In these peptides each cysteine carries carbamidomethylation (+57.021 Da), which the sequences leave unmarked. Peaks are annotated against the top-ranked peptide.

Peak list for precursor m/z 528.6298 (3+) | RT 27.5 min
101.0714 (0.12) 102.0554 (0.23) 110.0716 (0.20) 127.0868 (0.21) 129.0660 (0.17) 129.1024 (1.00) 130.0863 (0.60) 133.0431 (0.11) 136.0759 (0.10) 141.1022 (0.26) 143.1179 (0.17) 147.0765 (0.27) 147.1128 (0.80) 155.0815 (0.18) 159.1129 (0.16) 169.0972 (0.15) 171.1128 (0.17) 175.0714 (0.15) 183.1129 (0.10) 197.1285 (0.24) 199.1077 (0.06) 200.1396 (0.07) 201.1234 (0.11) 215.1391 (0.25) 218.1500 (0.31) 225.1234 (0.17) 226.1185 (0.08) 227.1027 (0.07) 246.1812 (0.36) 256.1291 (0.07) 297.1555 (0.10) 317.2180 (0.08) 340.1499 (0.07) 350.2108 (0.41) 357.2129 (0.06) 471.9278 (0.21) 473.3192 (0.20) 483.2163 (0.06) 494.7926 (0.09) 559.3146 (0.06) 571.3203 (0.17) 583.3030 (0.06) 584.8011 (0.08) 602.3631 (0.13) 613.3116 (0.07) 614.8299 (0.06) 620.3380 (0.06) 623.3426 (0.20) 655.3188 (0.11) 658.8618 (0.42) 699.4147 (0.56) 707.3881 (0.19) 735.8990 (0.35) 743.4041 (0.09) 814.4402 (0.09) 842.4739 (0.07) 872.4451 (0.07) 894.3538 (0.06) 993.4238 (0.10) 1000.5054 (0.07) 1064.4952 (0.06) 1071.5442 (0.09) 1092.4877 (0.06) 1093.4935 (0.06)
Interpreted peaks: 129.1024 is y1-H2O, 147.1128 is y1, 130.0863 is y1-NH3, 658.8618 is y11++, 246.1812 is y2, 735.8990 is y13++, 102.0554 is imm E, 471.9278 is y12+++, 623.3426 is y10++, 707.3881 is y12++, 171.1128 is b2, 143.1179 is a2, 101.0714 is imm Q, 297.1555 is int(PAQ), 494.7926 is y8++, 226.1185 is int(GPA), 614.8299 is y10-NH3++, 357.2129 is y3-H2O, 559.3146 is y9++
Putative peptide: LGPAQEVRKTEEVK
How sure: high
Error: -0.2 ppm | Intensity explained: 45% | Bonds covered: 8 of 13 | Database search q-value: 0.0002 | Species: Mus musculus | Observed mass: 1582.868 Da | Order taken from the database: V7-E12

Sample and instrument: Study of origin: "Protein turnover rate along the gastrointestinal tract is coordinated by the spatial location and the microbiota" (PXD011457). The biological source of the sample is Mus musculus. Digestion: trypsin. Acquired with HCD fragmentation.